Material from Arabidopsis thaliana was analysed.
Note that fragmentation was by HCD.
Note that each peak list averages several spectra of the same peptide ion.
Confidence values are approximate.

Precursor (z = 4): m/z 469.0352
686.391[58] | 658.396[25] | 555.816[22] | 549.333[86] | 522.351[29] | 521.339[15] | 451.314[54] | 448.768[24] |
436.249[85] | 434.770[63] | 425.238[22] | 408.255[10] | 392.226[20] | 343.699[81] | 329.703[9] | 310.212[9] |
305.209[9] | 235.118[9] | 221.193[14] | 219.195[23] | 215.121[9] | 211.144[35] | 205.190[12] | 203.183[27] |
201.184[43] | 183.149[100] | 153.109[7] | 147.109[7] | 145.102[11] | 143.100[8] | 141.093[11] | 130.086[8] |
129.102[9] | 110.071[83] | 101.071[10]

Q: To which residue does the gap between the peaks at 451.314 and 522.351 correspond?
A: Gap of 71.037 observed, consistent with residue mass 71.037 for alanine (A).

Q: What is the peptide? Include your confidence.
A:
  [+304.2054]-MIHPIVDQLAK[+304.2054] | 0.99

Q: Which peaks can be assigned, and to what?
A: 101.07 [imm(Q)] | 110.07 [imm(H)] | 183.15 [PI-CO internal] | 211.14 [PI internal] | 235.12 [HP internal] | 305.21 [tag ion] | 310.21 [PIV internal] | 343.70 [b3 2+] | 392.23 [b4 2+] | 408.26 [a1] | 425.24 [PIVD internal] | 436.25 [b1] | 448.77 [b5 2+] | 451.31 [y1] | 521.34 [a2] | 522.35 [y2] | 549.33 [b2] | 555.82 [b7 2+] | 658.40 [a3] | 686.39 [b3]

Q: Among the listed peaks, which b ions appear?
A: b1, b2, b3, b4, b5 and b7.